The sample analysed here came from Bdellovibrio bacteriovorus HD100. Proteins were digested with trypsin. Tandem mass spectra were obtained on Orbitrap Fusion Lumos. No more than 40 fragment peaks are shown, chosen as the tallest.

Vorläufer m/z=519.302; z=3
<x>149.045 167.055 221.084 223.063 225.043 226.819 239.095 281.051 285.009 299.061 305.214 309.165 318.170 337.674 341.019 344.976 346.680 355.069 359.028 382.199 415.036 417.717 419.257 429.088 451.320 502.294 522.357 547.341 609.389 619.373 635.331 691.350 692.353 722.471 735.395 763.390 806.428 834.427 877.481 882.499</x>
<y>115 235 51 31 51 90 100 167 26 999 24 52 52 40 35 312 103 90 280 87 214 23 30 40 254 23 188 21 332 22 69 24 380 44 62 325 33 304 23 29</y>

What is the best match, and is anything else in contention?
  (tmtpro)-GGTDGAALSAK(tmtpro): near certain, 99%

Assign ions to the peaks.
{"cleaved tag": 305.214, "b2": 419.257, "y1": 451.320, "b3-H2O": 502.294, "y2": 522.357, "y3": 609.389, "b4": 635.331, "b5": 692.353, "y4": 722.471, "a6": 735.395, "b6": 763.390, "a7": 806.428, "b7": 834.427}

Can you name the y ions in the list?
y1, y2, y3 and y4.

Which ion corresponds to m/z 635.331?
The m/z 635.331 peak is b4, meaning the first 4 residues (GGTD), charge 1+.

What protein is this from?
Peptidase T (pepT, Q6MJ83), residues 362 to 372.